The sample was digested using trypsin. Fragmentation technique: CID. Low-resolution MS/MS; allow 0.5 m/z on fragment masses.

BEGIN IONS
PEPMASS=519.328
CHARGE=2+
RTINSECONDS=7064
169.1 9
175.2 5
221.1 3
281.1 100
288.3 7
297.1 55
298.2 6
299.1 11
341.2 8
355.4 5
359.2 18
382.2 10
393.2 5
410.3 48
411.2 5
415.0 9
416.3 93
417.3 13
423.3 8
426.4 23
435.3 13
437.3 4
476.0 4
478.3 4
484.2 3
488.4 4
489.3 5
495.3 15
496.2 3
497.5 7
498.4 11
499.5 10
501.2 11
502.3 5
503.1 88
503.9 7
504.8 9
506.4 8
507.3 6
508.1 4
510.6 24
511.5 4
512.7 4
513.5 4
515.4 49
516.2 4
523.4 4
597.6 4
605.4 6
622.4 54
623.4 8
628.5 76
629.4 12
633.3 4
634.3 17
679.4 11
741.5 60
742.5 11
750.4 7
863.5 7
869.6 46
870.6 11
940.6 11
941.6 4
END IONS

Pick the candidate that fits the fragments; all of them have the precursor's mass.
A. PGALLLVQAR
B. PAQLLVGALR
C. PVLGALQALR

The answer is B.

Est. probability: 99%
Peaks accounted for:
169.1: b2
175.2: y1
288.3: y2
297.1: b3
341.2: y3-H2O
359.2: y3
382.2: a4
393.2: b4-NH3
410.3: b4
411.2: b4 iso1
416.3: y4
417.3: y4 iso1
435.3: y8²⁺
495.3: a5
506.4: b5-NH3
510.6: p-H2O²⁺
515.4: y5
516.2: y5 iso1
523.4: b5
605.4: b6-NH3
622.4: b6
623.4: b6 iso1
628.5: y6
629.4: y6 iso1
679.4: b7
741.5: y7
742.5: y7 iso1
750.4: b8
863.5: b9
869.6: y8
870.6: y8 iso1
940.6: y9
941.6: y9 iso1